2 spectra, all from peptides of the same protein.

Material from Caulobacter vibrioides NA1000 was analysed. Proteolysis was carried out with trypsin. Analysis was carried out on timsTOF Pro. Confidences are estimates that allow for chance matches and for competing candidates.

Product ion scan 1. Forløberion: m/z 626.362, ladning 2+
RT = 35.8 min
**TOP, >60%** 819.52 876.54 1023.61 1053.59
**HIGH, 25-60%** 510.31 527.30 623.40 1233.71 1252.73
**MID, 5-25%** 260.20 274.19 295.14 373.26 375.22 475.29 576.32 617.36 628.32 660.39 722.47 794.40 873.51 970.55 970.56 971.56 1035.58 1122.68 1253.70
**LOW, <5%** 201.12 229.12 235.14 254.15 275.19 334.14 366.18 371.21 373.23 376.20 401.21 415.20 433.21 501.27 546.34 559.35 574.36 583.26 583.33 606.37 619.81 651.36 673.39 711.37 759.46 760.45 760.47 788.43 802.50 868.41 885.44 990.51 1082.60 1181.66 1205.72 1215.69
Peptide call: EVFGPVLHVVR
Confidence in the match: 0.99
Not ruled out: none in contention
Fragment assignments: 201.12 a2 | 229.12 b2 | 254.15 int(GPV) | 274.19 y2 | 373.26 y3 | 415.20 b4-H2O | 433.21 b4 | 510.31 y4 | 546.34 int(PVLHV) | 606.37 y5-NH3 | 617.36 p-H2O^2 | 623.40 y5 | 722.47 y6 | 802.50 y7-NH3 | 819.52 y7 | 876.54 y8 | 1023.61 y9 | 1122.68 y10

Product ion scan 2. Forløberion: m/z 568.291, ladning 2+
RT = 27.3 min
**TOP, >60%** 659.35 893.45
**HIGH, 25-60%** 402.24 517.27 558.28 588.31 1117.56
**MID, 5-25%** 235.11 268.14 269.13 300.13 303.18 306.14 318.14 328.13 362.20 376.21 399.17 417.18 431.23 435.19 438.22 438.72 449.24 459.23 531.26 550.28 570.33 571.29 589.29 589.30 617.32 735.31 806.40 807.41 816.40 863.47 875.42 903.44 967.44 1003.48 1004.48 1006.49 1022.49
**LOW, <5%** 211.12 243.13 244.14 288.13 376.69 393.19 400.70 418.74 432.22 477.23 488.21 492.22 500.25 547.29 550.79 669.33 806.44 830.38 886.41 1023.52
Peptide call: IESFAADVQR
Confidence in the match: 0.99
Not ruled out: none in contention
Fragment assignments: 235.11 int(SF) | 243.13 b2 | 288.13 int(SFA-H2O) | 303.18 y2 | 306.14 int(SFA) | 402.24 y3 | 435.19 int(ESFA) | 438.22 y8-H2O^2 | 449.24 a4 | 459.23 b4-H2O | 477.23 b4 | 517.27 y4 | 571.29 y5-NH3 | 588.31 y5 | 659.35 y6 | 893.45 y8 | 1004.48 y9-H2O | 1022.49 y9

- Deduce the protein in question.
  Bifunctional protein PutA (putA, A0A0H3C5Q1).

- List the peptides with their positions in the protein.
  EVFGPVLHVVR (916-926), IESFAADVQR (954-963).

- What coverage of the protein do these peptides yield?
  Of 1029 residues, they cover 21 (2%).